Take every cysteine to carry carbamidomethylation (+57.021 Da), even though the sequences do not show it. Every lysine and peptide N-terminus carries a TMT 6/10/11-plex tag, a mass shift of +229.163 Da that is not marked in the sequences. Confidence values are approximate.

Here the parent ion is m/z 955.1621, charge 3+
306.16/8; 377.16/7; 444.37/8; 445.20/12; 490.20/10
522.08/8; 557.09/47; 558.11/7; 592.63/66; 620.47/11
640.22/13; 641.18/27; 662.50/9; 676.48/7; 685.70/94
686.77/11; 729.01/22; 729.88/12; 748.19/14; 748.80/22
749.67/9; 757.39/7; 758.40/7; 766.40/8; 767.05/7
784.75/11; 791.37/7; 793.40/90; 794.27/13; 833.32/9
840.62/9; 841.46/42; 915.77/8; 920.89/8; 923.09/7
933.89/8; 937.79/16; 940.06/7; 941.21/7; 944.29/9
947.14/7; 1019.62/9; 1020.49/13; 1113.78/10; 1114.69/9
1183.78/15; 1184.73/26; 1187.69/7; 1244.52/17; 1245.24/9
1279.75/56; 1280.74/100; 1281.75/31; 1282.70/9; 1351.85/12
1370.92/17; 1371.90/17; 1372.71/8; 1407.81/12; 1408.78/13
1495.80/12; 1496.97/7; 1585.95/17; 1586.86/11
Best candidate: LTPPQFQAAWSGAPYGETLELAMR - 99%
PTMs: only the fixed ones
Formula: C128[13C]4H200N31[15N]O37S
Calculated mass: 2862.4577 Da
Matched intensity: 49%
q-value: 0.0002
Protein: Adaptor protein complex 4 (AP-4) (PAPYR_6180, A0ABQ8UIF9)
Protein positions: 679-702
Labelled peaks: 306.16 (y_2 +MR); 377.16 (y_3 +A); 490.20 (y_4 +L); 833.32 (y_7 +TLE); 1019.62 (y_9 +GE); 1407.81 (y_13); 748.19 (y_14^2+ +S); 1113.78 (y_20^2+); 444.37 (b_2 +LT); 766.40 (b_5 +PPQ); 557.09 (b_8^2+ +FQA); 1183.78 (b_9 +A); 592.63 (b_9^2+); 685.70 (b_10^2+ +W); 729.01 (b_11^2+ +S); 757.39 (b_12^2+ +G); 793.40 (b_13^2+ +A); 923.09 (b_15^2+ +PY); 1187.69 (b_20^2+); 1244.52 (b_21^2+ +L); 620.47 (b_4-H2O); 1351.85 (b_10-H2O); 1495.80 (b_12-H2O); 1279.75 (y_11 or b_22^2+); 1496.97 (b_12-H2O M+1)

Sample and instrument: The sample was prepared from Paratrimastix pyriformis. Sample details: material: cells; tmt channels: differential centrifugation subcellular fractions (LOPIT). The proteins underwent trypsin digestion. Peptides were fragmented with CID and the spectra were recorded on Orbitrap Fusion. Low-resolution MS/MS; allow 0.5 m/z on fragment masses.